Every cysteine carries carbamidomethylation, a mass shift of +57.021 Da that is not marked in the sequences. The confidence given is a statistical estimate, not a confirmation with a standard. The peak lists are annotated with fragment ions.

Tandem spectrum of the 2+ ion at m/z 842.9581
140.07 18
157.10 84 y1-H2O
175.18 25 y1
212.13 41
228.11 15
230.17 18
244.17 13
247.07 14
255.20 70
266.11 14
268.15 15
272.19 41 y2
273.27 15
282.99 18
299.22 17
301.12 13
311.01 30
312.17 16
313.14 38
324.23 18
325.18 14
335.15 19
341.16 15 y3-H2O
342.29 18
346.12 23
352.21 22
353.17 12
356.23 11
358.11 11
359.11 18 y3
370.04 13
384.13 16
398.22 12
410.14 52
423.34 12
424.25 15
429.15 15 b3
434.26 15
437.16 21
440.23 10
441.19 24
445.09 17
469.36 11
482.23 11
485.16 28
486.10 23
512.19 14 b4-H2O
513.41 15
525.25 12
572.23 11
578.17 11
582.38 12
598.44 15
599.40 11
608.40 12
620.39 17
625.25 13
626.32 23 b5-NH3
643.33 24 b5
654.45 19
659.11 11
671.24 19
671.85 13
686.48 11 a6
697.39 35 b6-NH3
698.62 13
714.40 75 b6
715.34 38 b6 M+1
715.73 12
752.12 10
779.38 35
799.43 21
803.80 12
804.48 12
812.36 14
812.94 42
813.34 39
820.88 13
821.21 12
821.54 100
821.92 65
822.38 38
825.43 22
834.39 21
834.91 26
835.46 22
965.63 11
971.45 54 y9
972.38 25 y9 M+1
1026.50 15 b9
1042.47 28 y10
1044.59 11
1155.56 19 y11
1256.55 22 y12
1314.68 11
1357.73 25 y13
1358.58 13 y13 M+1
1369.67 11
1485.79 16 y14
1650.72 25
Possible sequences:
1. [Carbamyl]-RKTTLAPNTQTASPR | 75%
Precursor neutral mass: 1683.902 Da

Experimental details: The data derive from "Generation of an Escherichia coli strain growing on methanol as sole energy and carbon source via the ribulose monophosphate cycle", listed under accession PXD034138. The sample was obtained from Escherichia coli. Experimental condition: material: cells. Digestion enzyme: trypsin. The measurements were made on Orbitrap Fusion Lumos. Fragments were measured at unit resolution, so match them within 0.5 m/z.